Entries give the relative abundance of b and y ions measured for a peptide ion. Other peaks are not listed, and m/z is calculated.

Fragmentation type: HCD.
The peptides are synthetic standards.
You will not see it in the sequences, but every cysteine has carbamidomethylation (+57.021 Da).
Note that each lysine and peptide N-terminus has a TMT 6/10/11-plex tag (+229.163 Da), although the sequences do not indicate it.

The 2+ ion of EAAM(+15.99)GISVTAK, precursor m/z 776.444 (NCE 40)
359.2128/100 b1
376.2757/81 y1
430.2499/86 b2
447.3128/67 y2
501.2870/88 b3
548.3605/78 y3
647.4290/32 y4
648.3224/10 b4
705.3439/15 b5
734.4610/74 y5
818.4280/10 b6
847.5450/12 y6
904.5665/50 y7
1004.5284/3 b8
1051.6019/2 y8
1105.5760/4 b9
1122.6390/2 y9
1176.6132/3 b10
1193.6761/3 y10

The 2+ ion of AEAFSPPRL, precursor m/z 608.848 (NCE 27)
301.2073/32 b1
385.2558/5 y3
430.2499/41 b2
482.3085/27 y4
501.2870/23 b3
543.3007/64 b8^2
569.3406/18 y5
648.3555/27 b4
716.4090/14 y6
735.3875/100 b5
787.4461/27 y7
916.4887/18 y8

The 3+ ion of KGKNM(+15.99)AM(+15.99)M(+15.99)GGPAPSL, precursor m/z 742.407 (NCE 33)
132.1019/1 y1
219.1339/14 y2
316.1867/100 y3
387.2238/1 y4
484.2766/5 y5
541.2980/3 y6
558.3788/1 b4^2
587.4281/3 b1
631.8965/2 b5^2
667.4151/2 b6^2
740.9328/4 b7^2
814.4505/2 b8^2
842.9612/3 b9^2
871.4719/19 b10^2
955.5169/27 b12^2
1004.0433/1 b13^2

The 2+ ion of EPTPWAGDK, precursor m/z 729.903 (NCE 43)
359.2128/100 b1
376.2757/85 y1
451.7503/4 y6^2
456.2656/19 b2
491.3027/10 y2
548.3242/37 y3
557.3132/19 b3
619.3613/39 y4
805.4406/11 y5
840.4453/4 b5
902.4933/28 y6
911.4824/2 b6
1003.5410/2 y7
1083.5309/2 b8
1100.5938/7 y8

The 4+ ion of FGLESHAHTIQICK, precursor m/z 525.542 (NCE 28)
268.6568/25 y2^2
325.1989/10 y3^2
376.2757/69 y1
389.2281/14 y4^2
400.5638/7 y8^3
403.8786/8 b9^3
434.2601/6 b2
441.5733/8 b10^3
475.2608/13 y10^3
484.2595/72 b11^3
486.2610/4 b7^2
536.3064/100 y2
554.7905/18 b8^2
600.3420/35 y8^2
605.3143/35 b9^2
649.3904/44 y3
661.8564/34 b10^2
676.3867/9 b4
712.3875/7 y10^2
725.8857/63 b11^2
777.4490/10 y4
782.4277/12 b12^2
971.5148/7 b7

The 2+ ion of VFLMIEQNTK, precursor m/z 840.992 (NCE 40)
329.2386/100 b1
376.2757/50 y1
476.3070/96 b2
477.3234/37 y2
589.3911/92 b3
591.3663/20 y3
719.4249/24 y4
720.4316/72 b4
833.5156/21 b5
848.4675/24 y5
961.5516/13 y6
962.5582/20 b6
1090.6168/5 b7
1092.5920/15 y7
1204.6598/6 b8
1205.6761/6 y8
1352.7445/5 y9

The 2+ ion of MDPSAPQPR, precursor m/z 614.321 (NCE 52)
175.1190/34 y1
272.1717/32 y2
361.2107/30 b1
476.2376/100 b2
497.2831/15 y4
568.3202/5 y5
573.2904/6 b3
660.3224/21 b4
731.3596/12 b5
752.4050/44 y7

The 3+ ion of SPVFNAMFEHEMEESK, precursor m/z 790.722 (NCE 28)
317.2022/19 b1
376.2757/17 y1
463.3078/26 y2
513.3234/7 b3
559.7711/54 y7^2
592.3503/27 y3
624.2924/7 y8^2
660.3918/5 b4
695.3448/46 b10^2
697.8266/12 y9^2
721.3929/36 y4
759.8661/100 b11^2
774.4348/6 b5
825.3863/34 b12^2
845.4719/18 b6
852.4334/66 y5
889.9076/25 b13^2
954.4289/27 b14^2
976.5123/20 b7
981.4760/35 y6
997.9449/6 b15^2
1027.4817/22 y15^2
1118.5349/17 y7
1123.5808/11 b8
1247.5775/10 y8
1252.6234/29 b9

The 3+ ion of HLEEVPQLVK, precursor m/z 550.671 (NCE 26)
238.1757/1 y2^2
305.1815/4 b3^2
358.7470/2 y4^2
367.2291/2 b1
369.7028/30 b4^2
376.2757/22 y1
407.2734/100 y5^2
419.2370/19 b5^2
456.8076/3 y6^2
467.7634/5 b6^2
475.3441/38 y2
480.3132/2 b2
531.7927/14 b7^2
588.3347/6 b8^2
588.4282/32 y3
609.3558/3 b3
716.4868/9 y4
738.3984/33 b4
813.5396/28 y5
837.4668/80 b5
1062.5781/4 b7